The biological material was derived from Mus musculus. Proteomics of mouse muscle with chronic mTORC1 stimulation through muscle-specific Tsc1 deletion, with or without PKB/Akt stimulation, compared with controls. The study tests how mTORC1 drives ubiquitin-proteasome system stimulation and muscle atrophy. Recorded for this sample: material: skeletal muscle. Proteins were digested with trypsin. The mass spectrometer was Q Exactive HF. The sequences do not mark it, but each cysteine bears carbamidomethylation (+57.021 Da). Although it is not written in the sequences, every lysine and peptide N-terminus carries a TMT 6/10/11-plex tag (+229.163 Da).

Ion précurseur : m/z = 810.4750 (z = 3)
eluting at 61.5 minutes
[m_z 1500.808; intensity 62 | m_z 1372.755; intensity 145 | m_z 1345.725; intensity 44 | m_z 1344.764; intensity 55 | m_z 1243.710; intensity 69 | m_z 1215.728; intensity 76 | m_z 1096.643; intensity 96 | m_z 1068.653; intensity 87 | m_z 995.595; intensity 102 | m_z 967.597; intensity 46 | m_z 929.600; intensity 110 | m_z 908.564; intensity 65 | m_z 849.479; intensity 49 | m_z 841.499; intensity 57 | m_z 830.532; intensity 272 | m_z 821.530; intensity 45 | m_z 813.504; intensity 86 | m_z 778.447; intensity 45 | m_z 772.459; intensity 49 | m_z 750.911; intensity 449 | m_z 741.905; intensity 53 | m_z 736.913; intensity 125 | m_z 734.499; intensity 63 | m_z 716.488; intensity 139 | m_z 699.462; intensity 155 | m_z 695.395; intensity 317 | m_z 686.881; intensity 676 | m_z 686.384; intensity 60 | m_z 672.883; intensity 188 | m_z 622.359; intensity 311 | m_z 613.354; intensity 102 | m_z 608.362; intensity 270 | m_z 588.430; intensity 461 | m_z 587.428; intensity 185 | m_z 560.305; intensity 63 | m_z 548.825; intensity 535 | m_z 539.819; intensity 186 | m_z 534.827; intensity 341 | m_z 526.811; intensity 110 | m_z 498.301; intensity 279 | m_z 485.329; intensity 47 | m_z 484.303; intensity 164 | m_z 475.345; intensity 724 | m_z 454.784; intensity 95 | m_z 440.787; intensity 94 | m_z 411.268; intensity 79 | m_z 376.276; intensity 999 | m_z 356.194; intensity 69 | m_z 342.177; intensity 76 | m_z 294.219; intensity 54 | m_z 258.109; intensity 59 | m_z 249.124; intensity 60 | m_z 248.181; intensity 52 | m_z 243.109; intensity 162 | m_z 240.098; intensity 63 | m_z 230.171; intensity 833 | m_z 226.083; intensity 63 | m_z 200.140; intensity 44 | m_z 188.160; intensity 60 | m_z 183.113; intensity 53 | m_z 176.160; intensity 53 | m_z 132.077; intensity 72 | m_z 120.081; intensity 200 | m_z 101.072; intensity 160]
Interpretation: KFSSSTFEQVNQLVK (prob. 0.99)
Modified residues: only the fixed ones | Elemental formula: C102[13C]12H184N23[15N]3O31 | Monoisotopic mass: 2428.3934 Da | Share of listed intensity explained: 77% | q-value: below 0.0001 | Protein: Vitamin D-binding protein (Gc, P21614) | Neutral mass: 2428.403 Da | Order not shown by the fragments: none
Annotated peaks: 376.28 [y1], 475.35 [y2], 588.43 [y3], 716.49 [y4], 830.53 [y5], 929.60 [y6], 587.43 [b1], 294.22 [b1^2], 734.50 [b2], 821.53 [b3], 411.27 [b3^2], 908.56 [b4], 454.78 [b4^2], 995.60 [b5], 498.30 [b5^2], 1096.64 [b6], 548.83 [b6^2], 1243.71 [b7], 622.36 [b7^2], 1372.76 [b8], 686.88 [b8^2], 1500.81 [b9], 750.91 [b9^2], 699.46 [y4-17], 813.50 [y5-17], 539.82 [b6-18^2], 613.35 [b7-18^2], 741.91 [b9-18^2], 967.60 [a5], 1068.65 [a6], 1344.76 [a8], 240.10 [int EQ-18], 243.11 [int NQ], 249.12 [int TF], 258.11 [int EQ], 342.18 [int QVN], 356.19 [int NQL], 101.07 [immonium Q], 120.08 [immonium F], 230.17 [tag ion]